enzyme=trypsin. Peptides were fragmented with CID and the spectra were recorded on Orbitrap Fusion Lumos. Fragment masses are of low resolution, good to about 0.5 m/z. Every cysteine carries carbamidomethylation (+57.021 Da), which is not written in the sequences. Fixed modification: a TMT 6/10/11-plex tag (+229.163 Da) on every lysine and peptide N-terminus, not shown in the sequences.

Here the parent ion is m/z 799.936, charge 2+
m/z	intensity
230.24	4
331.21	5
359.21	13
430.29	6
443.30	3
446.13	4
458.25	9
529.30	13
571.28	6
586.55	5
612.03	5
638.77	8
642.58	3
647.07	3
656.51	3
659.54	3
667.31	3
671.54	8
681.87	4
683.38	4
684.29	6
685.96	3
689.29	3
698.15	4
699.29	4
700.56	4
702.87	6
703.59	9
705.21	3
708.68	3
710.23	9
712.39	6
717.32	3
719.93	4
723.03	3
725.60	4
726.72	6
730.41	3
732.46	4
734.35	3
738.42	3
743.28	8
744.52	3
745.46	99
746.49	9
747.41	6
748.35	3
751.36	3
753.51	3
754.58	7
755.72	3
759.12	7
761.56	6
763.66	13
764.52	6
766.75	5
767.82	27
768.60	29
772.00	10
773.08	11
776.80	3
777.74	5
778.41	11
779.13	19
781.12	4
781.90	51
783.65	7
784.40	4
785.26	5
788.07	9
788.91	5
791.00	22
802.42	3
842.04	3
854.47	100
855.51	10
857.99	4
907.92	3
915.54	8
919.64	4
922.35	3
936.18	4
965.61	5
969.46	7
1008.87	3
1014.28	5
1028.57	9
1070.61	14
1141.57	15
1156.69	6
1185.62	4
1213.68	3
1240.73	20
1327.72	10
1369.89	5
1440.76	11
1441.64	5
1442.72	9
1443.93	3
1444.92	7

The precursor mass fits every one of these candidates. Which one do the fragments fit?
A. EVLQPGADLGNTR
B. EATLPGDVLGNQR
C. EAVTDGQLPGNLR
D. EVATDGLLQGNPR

Choice D, EVATDGLLQGNPR. Matched b and y ions per candidate: 8 for A, 5 for B, 9 for C and 18 for D.

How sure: firm, 99%
Identified fragments:
a1 331.21
b1 359.21
a2 430.29
y4 443.30
b2 458.25
b3 529.30
y5 571.28
y6-17 667.31
y6 684.29
a5 717.32
b5 745.46
b5+i 746.49
b6-18 784.40
precursor-18(2+) 791.00
b6 802.42
y8 854.47
y8+i 855.51
b7 915.54
y9 969.46
b8 1028.57
y10 1070.61
y11 1141.57
b9 1156.69
a10 1185.62
b10 1213.68
y12 1240.73
b11 1327.72